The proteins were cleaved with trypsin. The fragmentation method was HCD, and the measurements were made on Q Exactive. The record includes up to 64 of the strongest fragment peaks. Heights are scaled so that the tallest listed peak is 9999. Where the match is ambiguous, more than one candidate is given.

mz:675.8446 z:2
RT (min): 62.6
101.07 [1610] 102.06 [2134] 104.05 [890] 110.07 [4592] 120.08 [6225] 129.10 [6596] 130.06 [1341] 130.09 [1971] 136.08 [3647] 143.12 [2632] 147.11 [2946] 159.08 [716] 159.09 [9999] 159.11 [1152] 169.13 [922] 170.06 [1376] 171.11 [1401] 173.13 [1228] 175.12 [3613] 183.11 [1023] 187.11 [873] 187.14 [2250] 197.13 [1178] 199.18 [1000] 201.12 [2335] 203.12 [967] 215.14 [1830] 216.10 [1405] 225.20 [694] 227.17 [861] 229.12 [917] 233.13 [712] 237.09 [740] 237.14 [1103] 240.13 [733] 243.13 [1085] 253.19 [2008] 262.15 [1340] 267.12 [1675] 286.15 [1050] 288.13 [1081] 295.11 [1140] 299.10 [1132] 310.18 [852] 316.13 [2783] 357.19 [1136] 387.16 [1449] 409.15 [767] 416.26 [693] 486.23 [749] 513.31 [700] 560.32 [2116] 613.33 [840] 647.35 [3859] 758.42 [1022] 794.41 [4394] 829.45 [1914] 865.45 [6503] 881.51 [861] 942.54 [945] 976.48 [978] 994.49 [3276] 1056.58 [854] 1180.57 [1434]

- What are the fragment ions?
  y1 +R: 175.12
y3 +LQ: 416.26
y5 +GS: 560.32
y6 +S: 647.35
y7 +F: 794.41
y8 +A: 865.45
y9 +E: 994.49
y10 +W: 1180.57
b2 +AV: 171.11
b3 +W: 357.19
b4 +E: 486.23
y2-NH3: 286.15
y9-H2O: 976.48
a2: 143.12
int. SL-CO: 173.13
int. SL-H2O: 183.11
int. SL: 201.12
int. WE-CO: 288.13
int. WE: 316.13
int. WEA: 387.16
immonium Q: 101.07
immonium E: 102.06
immonium F: 120.08
immonium W: 159.09

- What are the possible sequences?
  AVWEAFSGSLQR 99%

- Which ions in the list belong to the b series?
  b2, b3 and b4.

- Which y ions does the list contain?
  y1, y3, y5, y6, y7, y8, y9 and y10.

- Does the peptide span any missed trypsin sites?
  None were missed.

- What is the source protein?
  Trafficking protein particle complex subunit 11 (gry, Q8IRE3), residues 35 to 46; the same sequence is also encoded elsewhere (other genes: 1).